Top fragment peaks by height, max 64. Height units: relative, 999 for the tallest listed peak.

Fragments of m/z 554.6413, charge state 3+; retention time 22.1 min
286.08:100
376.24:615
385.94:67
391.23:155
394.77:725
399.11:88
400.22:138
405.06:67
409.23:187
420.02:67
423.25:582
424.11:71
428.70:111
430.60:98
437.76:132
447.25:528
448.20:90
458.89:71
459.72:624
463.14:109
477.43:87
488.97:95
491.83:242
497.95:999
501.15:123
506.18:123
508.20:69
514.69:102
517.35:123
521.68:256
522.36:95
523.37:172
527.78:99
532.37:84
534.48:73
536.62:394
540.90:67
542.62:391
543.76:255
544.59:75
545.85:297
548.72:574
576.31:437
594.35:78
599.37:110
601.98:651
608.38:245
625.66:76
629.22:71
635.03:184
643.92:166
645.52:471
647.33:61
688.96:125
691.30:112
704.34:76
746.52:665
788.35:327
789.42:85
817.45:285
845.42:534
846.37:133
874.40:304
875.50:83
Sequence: VADSSK[TMT6plex]GPDEAK[TMT6plex]
Match probability: 0.99
PTMs: a TMT 6/10/11-plex tag on K6 and a TMT 6/10/11-plex tag on K12; Formula: C65[13C]8H122N16[15N]2O25; Matched intensity: 69%; Bond coverage: 10 of 11; Protein's organism: Homo sapiens
Ions assigned:
| m/z | ion |
|---|---|
| 376.24 | y1 |
| 447.25 | y2 |
| 576.31 | y3 |
| 691.30 | y4 |
| 788.35 | y5 |
| 394.77 | y5²⁺ |
| 845.42 | y6 |
| 423.25 | y6²⁺ |
| 601.98 | y7²⁺ |
| 645.52 | y8²⁺ |
| 688.96 | y9²⁺ |
| 459.72 | y9³⁺ |
| 746.52 | y10²⁺ |
| 497.95 | y10³⁺ |
| 286.08 | b3 |
| 817.45 | b6 |
| 409.23 | b6²⁺ |
| 874.40 | b7 |
| 437.76 | b7²⁺ |
| 608.38 | b10²⁺ |
| 643.92 | b11²⁺ |
| 400.22 | b6-H2O²⁺ |
| 428.70 | b7-H2O²⁺ |
| 599.37 | b10-H2O²⁺ |
| 548.72 | precursor-H2O³⁺ |
| 448.20 | y2 M+1 |
| 789.42 | y5 M+1 |
| 846.37 | y6 M+1 |
| 875.50 | b7 M+1 |

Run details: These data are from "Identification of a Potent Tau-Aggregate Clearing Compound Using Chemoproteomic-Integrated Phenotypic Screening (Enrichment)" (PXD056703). This one is from Homo sapiens. Recorded for this sample: strain: SH-SY5Y; material: cell lysate; extract: streptavidin enrichment of probe-labelled proteins. enzyme=trypsin. Instrument: Orbitrap Fusion Lumos, CID. The fragment scans are low resolution (about ±0.5 m/z).